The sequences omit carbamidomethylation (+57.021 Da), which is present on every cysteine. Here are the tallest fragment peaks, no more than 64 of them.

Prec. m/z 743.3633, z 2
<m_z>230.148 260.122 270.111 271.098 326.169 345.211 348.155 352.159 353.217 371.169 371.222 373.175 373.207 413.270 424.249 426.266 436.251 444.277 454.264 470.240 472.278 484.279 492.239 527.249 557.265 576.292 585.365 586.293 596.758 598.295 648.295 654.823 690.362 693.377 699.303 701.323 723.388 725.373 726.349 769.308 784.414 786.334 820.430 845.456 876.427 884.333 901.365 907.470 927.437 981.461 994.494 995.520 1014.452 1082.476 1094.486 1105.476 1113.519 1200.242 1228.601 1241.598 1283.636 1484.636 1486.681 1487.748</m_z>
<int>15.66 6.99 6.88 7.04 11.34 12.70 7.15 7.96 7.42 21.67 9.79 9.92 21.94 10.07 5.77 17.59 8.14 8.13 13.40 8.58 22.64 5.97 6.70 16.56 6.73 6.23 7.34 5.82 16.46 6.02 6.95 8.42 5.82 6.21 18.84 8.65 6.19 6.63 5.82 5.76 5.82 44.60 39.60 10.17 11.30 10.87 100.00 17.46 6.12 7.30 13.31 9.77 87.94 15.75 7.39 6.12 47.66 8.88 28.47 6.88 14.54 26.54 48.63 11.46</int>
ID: TTGIVLDSGDGVTHN (very high, 99%)
Modified residues: none
Molecular formula: C61H100N18O25
Monoisotopic mass: 1484.7107 Da
Precursor error: +0.9 ppm
Cleavages seen: 10 of 14
Neutral mass: 1484.712 Da
Stretches of unproven order: G9-D10, T13-N15
What each peak is: 260.122 is b3, 371.169 is y3, 373.175 is internal-LDSG, 373.207 is b4, 454.264 is b5-H2O, 470.240 is y4, 472.278 is b5, 527.249 is y5, 557.265 is y11++, 585.365 is b6, 699.303 is y7, 769.308 is y8-NH3, 786.334 is y8, 884.333 is y9-NH3, 901.365 is y9, 1014.452 is y10, 1113.519 is y11, 1283.636 is y13

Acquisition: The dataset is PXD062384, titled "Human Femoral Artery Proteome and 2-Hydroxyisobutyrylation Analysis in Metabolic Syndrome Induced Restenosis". The sample is from Homo sapiens. The proteins had been digested by trypsin. These spectra were measured on timsTOF Pro. Multiply charged fragments may be listed at their singly charged m/z, since the data were charge-deconvoluted.